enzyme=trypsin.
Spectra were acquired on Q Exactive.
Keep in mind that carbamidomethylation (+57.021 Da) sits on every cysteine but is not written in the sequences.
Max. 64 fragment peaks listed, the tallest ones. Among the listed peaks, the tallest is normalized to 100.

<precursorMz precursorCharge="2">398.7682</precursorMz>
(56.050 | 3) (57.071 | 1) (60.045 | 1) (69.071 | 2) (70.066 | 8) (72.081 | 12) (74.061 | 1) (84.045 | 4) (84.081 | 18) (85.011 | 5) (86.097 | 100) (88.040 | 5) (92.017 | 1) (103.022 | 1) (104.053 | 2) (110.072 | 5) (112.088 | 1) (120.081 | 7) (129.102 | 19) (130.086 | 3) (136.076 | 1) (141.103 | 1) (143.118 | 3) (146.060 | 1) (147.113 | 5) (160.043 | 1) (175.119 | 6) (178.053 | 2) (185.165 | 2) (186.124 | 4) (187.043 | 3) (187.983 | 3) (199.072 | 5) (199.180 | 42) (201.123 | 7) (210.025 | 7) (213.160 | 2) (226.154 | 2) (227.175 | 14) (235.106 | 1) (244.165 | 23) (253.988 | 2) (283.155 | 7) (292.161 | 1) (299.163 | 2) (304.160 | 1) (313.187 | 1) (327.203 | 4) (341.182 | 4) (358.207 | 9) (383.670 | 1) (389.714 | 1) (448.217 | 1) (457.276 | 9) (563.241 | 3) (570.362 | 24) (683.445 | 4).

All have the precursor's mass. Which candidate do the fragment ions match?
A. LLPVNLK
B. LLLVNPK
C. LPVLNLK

Candidate B.

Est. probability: 99%
Labelled peaks:
mz,ion
70.066,imm(P)
72.081,imm(V)
84.081,imm(K-NH3)
86.097,imm(L/I)
129.102,y1-H2O
130.086,y1-NH3
147.113,y1
185.165,internal LV-CO
199.180,a2
213.160,internal LV
226.154,y2-H2O
227.175,b2
244.165,y2
327.203,internal LVN
341.182,y3-NH3
358.207,y3
457.276,y4
570.362,y5
683.445,y6